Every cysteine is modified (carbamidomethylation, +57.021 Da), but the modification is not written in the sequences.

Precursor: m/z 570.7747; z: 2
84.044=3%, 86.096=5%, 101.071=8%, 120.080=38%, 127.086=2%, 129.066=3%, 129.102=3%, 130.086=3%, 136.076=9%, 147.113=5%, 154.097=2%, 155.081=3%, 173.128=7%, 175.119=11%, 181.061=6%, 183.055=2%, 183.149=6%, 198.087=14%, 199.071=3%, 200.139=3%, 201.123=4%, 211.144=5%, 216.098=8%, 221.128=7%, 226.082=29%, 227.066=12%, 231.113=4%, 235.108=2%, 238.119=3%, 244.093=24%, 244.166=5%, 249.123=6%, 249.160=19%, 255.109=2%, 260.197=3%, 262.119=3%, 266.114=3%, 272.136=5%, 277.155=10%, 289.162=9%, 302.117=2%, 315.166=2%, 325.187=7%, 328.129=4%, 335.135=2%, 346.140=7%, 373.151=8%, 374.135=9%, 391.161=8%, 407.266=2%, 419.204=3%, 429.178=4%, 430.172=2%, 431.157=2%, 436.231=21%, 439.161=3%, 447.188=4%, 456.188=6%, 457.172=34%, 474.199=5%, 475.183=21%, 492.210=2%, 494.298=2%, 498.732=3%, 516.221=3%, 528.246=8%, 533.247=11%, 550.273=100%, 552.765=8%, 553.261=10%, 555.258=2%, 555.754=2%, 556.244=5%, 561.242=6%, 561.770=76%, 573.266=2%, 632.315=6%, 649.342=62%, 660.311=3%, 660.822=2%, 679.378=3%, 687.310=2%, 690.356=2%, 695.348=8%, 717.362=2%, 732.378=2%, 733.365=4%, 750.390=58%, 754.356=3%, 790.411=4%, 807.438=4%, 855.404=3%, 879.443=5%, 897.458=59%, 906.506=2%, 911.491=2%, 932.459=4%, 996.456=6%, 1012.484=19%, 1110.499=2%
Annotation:
84.044: Q-NH3 immonium
101.071: a1
120.080: F immonium
173.128: int(TV-CO)
175.119: y1
201.123: int(TV)
216.098: a2
221.128: int(FT-CO)
226.082: b2-H2O
227.066: b2-NH3
231.113: int(FT-H2O)
244.093: b2
249.123: int(FT)
262.119: int(NF)
272.136: y2-NH3
289.162: y2
315.166: int(TVN)
373.151: b3-H2O
374.135: b3-NH3
391.161: b3
419.204: y3-NH3
436.231: y3
474.199: b4-H2O
475.183: b4-NH3
492.210: b4
533.247: y4-NH3
550.273: y4
561.770: p-H2O++
573.266: b5-H2O
632.315: y5-NH3
649.342: y5
687.310: b6-H2O
732.378: y6-H2O
733.365: y6-NH3
750.390: y6
879.443: y7-H2O
897.458: y7
1012.484: y8
Shortlist:
- QDFTVNFNR (confidence 0.99)
Explained intensity: 69% | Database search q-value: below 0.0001 | Observed mass: 1139.535 Da | Order not fixed by the main ion series: none

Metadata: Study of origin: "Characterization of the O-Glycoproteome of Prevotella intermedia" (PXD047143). Species sampled: Prevotella intermedia ATCC 25611 = DSM 20706. Sample details: strain: ATCC 25611. The proteins underwent trypsin digestion. The peptides were measured on Orbitrap Fusion Lumos.